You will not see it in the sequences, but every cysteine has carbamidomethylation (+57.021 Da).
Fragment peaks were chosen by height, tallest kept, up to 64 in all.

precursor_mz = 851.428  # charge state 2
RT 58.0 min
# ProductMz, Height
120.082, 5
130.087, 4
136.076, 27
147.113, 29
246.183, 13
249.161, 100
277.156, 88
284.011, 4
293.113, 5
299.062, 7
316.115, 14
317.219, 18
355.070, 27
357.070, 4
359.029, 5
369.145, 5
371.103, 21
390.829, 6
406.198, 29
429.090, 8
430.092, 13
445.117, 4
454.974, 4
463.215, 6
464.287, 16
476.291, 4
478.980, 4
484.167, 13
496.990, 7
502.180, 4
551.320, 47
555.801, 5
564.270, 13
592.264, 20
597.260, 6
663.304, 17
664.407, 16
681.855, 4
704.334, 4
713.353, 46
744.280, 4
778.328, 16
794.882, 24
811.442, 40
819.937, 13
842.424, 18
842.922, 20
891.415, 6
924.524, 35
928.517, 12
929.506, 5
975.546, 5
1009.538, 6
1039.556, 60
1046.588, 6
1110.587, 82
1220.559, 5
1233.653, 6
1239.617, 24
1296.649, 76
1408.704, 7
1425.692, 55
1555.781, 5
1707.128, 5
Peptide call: LYEGEADIM(+15.99)ISFAVK - very high, 99%
Modifications: oxidation on M9; Molecular formula: C77H120N16O25S; Matched intensity: 82%; Backbone bonds with an ion: 14 of 14; Protein's organism: Homo sapiens; Neutral mass: 1700.841 Da
Peak assignments:
120.082 → immonium F
130.087 → y1-NH3
136.076 → immonium Y
147.113 → y1
246.183 → y2
249.161 → a2
277.156 → b2
293.113 → internal-YE
316.115 → internal-EGE
317.219 → y3
406.198 → b3
463.215 → b4
464.287 → y4
551.320 → y5
555.801 → y10²⁺
564.270 → a5
592.264 → b5
663.304 → b6
664.407 → y6
713.353 → y13²⁺
778.328 → b7
794.882 → y14²⁺
811.442 → y7
842.424 → precursor-H2O²⁺
842.922 → precursor-NH3²⁺
891.415 → b8
924.524 → y8
1039.556 → y9
1046.588 → y10-CH4SO
1110.587 → y10
1220.559 → b11-H2O
1239.617 → y11
1296.649 → y12
1425.692 → y13

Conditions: Taxon: Homo sapiens. Digestion protease: trypsin. The fragments were produced by HCD.